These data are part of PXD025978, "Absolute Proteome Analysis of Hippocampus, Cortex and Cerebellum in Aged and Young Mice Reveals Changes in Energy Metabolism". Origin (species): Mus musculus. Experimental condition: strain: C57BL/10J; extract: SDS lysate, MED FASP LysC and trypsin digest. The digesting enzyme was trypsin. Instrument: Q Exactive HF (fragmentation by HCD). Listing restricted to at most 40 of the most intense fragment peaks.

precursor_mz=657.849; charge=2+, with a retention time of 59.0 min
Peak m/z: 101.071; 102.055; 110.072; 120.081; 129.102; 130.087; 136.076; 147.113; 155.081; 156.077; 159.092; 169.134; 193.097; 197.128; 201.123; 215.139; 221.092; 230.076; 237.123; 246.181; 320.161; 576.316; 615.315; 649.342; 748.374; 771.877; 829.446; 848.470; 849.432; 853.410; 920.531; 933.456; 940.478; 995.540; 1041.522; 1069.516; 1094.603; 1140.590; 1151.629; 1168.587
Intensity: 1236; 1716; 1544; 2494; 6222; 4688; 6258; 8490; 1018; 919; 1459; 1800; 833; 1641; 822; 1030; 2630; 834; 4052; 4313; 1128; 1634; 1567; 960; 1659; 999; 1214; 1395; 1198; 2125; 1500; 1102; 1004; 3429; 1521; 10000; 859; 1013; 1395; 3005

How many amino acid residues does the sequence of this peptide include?
11 residues in total.

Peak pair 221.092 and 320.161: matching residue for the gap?
The match is valine (V): gap 99.069, residue mass 99.068.

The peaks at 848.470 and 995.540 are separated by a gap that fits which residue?
Observed difference: 147.070. Matching residue: phenylalanine (F). Residue mass: 147.068.

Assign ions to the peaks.
102.055 imm E | 120.081 imm F | 129.102 y1-H2O | 130.087 y1-NH3 | 136.076 imm Y | 147.113 y1 | 193.097 a2 | 221.092 b2 | 246.181 y2 | 320.161 b3 | 576.316 y10++ | 649.342 precursor-NH3++ | 848.470 y7 | 940.478 b8 | 995.540 y8 | 1041.522 a9 | 1069.516 b9 | 1094.603 y9 | 1140.590 a10 | 1151.629 y10 | 1168.587 b10

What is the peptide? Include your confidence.
YGVFMRVSEVK - 99%

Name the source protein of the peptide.
Transcriptional activator protein Pur-alpha (Pura, P42669), residues 239 to 249.

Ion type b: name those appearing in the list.
b2, b3, b8, b9 and b10.